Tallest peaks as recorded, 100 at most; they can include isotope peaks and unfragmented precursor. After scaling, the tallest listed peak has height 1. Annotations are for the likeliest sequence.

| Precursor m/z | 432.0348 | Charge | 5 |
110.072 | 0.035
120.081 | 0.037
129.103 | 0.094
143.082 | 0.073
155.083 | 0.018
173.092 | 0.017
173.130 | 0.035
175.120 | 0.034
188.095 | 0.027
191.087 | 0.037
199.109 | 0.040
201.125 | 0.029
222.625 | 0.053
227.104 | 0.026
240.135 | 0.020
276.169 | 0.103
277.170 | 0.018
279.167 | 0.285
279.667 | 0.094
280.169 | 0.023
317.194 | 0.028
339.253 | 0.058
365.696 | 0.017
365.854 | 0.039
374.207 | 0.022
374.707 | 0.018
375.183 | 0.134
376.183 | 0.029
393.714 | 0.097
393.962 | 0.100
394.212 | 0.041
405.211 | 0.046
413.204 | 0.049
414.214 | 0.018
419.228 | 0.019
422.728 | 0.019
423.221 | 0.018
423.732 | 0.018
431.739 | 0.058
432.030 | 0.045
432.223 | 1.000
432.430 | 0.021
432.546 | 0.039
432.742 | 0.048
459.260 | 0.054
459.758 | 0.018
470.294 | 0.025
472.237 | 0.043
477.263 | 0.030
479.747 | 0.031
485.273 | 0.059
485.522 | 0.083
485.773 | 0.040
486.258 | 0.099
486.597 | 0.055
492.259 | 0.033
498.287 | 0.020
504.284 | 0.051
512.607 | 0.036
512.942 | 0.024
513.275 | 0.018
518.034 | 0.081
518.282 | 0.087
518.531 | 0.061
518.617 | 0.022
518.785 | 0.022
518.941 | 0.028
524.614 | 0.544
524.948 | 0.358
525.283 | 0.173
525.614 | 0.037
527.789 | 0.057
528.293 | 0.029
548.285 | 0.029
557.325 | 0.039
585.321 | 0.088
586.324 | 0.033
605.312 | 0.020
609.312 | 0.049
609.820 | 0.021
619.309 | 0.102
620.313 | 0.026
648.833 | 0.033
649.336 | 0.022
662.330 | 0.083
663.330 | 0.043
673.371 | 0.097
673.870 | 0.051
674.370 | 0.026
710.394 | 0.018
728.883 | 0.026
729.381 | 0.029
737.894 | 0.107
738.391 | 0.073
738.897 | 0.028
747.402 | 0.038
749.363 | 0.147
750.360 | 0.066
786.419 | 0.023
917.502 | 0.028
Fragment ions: imm(H) at 110.072 | y1+ at 175.120 | b3++ at 188.095 | a2+ at 191.087 | PE-CO internal at 199.109 | PE internal at 227.104 | y2+ at 276.169 | y2+ isotope at 277.170 | y6-NH3++ at 365.696 | y6++ at 374.207 | y6++ isotope at 374.707 | b3+ at 375.183 | b3+ isotope at 376.183 | y3+ at 405.211 | y8++ at 459.260 | y8++ isotope at 459.758 | b4+ at 472.237 | y12+++ at 492.259 | MRPL internal at 498.287 | y4+ at 504.284 | y13+++ at 524.614 | y13+++ isotope at 524.948 | y13+++ 2nd isotope at 525.283 | y13+++ 3rd isotope at 525.614 | y9++ at 527.789 | y9++ isotope at 528.293 | a5+ at 557.325 | b5+ at 585.321 | b5+ isotope at 586.324 | y5+ at 619.309 | y5+ isotope at 620.313 | b11++ at 648.833 | b11++ isotope at 649.336 | y11++ at 673.371 | y11++ isotope at 673.870 | y11++ 2nd isotope at 674.370 | y12-H2O++ at 728.883 | y12-H2O++ isotope at 729.381 | y12++ at 737.894 | y12++ isotope at 738.391 | y12++ 2nd isotope at 738.897 | y6+ at 747.402 | y13++ at 786.419 | y8+ at 917.502
Assignment: SMRPLPEKYHGLKDVETR (99%)
Mods: none
Formula: C94H154N28O28S
Mass error: +7.8 ppm
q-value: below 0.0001
Source protein: Lysine--tRNA ligase (lysS, A0A4P6HML2)
Order taken from the database: S1-R3, K8-Y9

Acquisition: Sample conditions: material: cells; genotype: wild type; treatment: electron donor: ethanol; dose: 20 mM; medium: sulfate basal medium with cobalt and vitamin B12; time: mid-exponential phase. Proteins were cut into peptides with trypsin. These are HCD spectra acquired on Orbitrap Exploris 480.